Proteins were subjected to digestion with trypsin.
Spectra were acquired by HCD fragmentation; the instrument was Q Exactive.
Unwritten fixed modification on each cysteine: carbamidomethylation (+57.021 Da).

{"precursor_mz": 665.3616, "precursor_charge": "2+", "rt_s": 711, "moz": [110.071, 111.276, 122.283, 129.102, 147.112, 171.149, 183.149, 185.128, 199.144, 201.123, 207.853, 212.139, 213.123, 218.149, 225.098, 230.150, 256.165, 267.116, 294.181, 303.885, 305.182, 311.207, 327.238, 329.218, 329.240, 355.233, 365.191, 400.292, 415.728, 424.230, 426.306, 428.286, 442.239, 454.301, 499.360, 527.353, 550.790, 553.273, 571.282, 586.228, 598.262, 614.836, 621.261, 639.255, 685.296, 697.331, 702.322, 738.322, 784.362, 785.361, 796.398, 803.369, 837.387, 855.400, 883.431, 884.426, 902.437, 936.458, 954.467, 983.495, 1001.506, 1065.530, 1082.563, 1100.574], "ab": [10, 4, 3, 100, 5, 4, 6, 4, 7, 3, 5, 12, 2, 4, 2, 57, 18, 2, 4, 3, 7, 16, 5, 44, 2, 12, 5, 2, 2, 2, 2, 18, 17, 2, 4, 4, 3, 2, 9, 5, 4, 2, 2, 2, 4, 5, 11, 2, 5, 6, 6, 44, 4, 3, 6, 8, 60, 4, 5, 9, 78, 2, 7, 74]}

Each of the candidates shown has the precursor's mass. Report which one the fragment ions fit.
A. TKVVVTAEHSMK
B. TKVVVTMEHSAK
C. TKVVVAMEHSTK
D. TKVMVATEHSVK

Candidate B. Matched b and y ions stand at 13 for A, 16 for B, 12 for C and 7 for D.

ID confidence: confident, 99%
Labelled peaks: 147.112 [y1], 218.149 [y2], 305.182 [y3], 442.239 [y4], 571.282 [y5], 702.322 [y6], 803.369 [y7], 902.437 [y8], 1001.506 [y9], 1100.574 [y10], 550.790 [y10 2+], 614.836 [y11 2+], 230.150 [b2], 329.218 [b3], 428.286 [b4], 527.353 [b5], 129.102 [y1-H2O], 201.123 [y2-NH3], 424.230 [y4-H2O], 553.273 [y5-H2O], 685.296 [y6-NH3], 785.361 [y7-H2O], 884.426 [y8-H2O], 983.495 [y9-H2O], 1082.563 [y10-H2O], 212.139 [b2-H2O], 213.123 [b2-NH3], 311.207 [b3-H2O], 400.292 [a4], 499.360 [a5], 171.149 [VV-CO internal], 199.144 [VV internal], 225.098 [HS internal], 327.238 [KVV internal], 426.306 [KVVV internal], 110.071 [imm(H)]